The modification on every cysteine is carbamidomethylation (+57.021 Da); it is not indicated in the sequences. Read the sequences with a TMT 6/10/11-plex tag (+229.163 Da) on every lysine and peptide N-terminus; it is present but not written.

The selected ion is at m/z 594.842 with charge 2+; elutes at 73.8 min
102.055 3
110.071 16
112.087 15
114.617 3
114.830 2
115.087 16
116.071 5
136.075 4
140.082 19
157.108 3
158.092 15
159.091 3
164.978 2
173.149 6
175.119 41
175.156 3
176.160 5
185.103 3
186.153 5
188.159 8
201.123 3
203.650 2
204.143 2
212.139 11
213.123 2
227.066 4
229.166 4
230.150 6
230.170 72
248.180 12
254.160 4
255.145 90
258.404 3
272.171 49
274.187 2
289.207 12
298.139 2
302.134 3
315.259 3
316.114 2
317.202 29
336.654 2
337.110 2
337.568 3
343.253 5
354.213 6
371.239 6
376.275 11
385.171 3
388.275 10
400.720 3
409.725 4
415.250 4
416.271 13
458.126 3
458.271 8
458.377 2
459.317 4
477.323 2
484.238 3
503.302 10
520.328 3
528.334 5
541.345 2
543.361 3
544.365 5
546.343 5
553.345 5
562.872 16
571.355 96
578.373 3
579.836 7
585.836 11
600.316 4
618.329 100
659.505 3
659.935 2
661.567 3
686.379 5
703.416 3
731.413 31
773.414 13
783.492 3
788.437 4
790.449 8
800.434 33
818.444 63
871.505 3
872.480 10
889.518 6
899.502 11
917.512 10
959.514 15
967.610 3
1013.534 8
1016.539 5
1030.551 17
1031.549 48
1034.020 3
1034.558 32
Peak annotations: b4 at 618.33, y5 at 571.36, y2-NH3 at 255.15, intact tag at 230.17, b6 at 818.44, y2 at 272.17, y1 at 175.12, b6-H2O at 800.43, b5 at 731.41, b1 at 317.20, imm(R-NH3) at 112.09, y1-NH3 at 158.09, y7 at 773.41, b2 at 416.27, a1 at 289.21, b7-H2O at 899.50, p-H2O++ at 585.84, b7 at 917.51, y8 at 872.48, a2 at 388.28, b3 at 503.30, y4 at 458.27, a6 at 790.45, y3 at 371.24, a7 at 889.52, y3-NH3 at 354.21, y6 at 686.38, y5-H2O at 553.35, b4-H2O at 600.32, y2-H2O at 254.16, y1-H2O at 157.11, int(VSD) at 302.13, int(LS) at 201.12, a5 at 703.42
Best hit: SVSDLSVPR
ID confidence: 0.99
Modified residues: only the fixed ones | Theoretical neutral mass: 1187.6713 Da | Matched intensity: 66% | Bond coverage: 8 of 8 | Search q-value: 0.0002

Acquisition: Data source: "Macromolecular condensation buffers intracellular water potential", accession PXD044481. Source organism: Mus musculus. Sample conditions: material: primary lung fibroblasts; tmt channels: control, hypoosmotic, hyperosmotic, low temperature, high temperature (duplicates) mixed in one run. The peptides come from proteins digested with trypsin. The measurements used Q Exactive as the mass spectrometer and HCD for fragmentation.